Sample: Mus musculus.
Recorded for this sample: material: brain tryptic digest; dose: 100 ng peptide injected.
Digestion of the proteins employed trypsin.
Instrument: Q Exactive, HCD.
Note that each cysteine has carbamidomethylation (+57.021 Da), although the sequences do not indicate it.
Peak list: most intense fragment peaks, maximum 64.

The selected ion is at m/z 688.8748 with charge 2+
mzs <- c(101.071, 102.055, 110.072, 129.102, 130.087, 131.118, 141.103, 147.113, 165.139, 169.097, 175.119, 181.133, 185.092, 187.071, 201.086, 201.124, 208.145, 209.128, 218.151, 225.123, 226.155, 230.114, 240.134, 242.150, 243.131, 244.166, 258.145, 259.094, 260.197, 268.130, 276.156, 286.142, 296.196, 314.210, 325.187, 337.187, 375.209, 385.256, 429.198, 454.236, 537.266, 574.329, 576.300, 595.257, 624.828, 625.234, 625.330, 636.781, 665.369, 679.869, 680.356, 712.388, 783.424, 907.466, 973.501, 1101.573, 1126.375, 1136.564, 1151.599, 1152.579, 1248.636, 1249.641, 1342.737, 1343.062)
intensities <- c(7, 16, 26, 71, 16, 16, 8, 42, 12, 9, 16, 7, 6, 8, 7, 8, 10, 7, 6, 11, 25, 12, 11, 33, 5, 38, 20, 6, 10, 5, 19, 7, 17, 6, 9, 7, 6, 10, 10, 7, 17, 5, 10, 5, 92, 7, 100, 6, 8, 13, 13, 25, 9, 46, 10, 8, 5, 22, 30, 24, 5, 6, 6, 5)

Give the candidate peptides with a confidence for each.
KPPAAEAPPLEEK, 99%

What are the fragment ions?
{"y(1)": 147.11, "y(2)": 276.16, "y(6)": 712.39, "y(7)": 783.42, "y(11)": 1151.60, "y(11)^2+": 576.30, "y(12)": 1248.64, "y(12)^2+": 624.83, "b(2)": 226.16, "b(7)": 665.37, "y(1)-H2O": 129.10, "y(1)-NH3": 130.09, "y(2)-H2O": 258.15, "b(2)-H2O": 208.15, "b(2)-NH3": 209.13, "prec-H2O^2+": 679.87, "prec-NH3^2+": 680.36, "PAA internal": 240.13, "PPAA internal": 337.19, "PPAAEA internal": 537.27, "immonium E": 102.06, "y(12)^2+ iso1": 625.33, "y(12) iso1": 1249.64}

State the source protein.
Protein piccolo (Pclo, Q9QYX7), residues 1163 to 1175.